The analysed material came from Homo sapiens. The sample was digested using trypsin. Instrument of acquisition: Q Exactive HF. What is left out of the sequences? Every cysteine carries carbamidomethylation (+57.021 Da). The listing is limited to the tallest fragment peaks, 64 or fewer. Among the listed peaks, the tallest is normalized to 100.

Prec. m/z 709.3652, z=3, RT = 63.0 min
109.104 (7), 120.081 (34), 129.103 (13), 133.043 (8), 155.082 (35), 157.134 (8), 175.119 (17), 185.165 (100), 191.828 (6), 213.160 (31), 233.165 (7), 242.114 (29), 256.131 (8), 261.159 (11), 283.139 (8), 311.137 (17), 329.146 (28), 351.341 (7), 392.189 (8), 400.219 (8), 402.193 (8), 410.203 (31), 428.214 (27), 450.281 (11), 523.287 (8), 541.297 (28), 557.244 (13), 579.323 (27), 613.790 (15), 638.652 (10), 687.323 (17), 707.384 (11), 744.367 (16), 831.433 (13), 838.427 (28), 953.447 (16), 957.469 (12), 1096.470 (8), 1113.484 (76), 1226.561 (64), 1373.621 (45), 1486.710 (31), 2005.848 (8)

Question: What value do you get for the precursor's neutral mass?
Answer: 2125.074 Da = 3 × (m/z − 1.00728).

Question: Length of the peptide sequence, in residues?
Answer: 18 residues in total.

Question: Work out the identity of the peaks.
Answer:
m/z 175.12: y1
m/z 450.28: y3
m/z 579.32: y4
m/z 707.38: y5
m/z 838.43: y6
m/z 953.45: y7
m/z 1113.48: y8
m/z 557.24: y8^2+
m/z 1226.56: y9
m/z 613.79: y9^2+
m/z 1373.62: y10
m/z 687.32: y10^2+
m/z 1486.71: y11
m/z 957.47: y16^2+
m/z 213.16: b2
m/z 541.30: b6
m/z 1096.47: y8-NH3
m/z 523.29: b6-H2O
m/z 185.17: a2
m/z 155.08: PG internal
m/z 233.17: LF-CO internal
m/z 242.11: PGS internal
m/z 261.16: LF internal
m/z 329.15: PGSS internal
m/z 428.21: PGSSV internal
m/z 120.08: F immonium
m/z 133.04: C(cam) immonium

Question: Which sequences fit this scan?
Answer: VLPGSSVLFLCDMQEKFR (confident)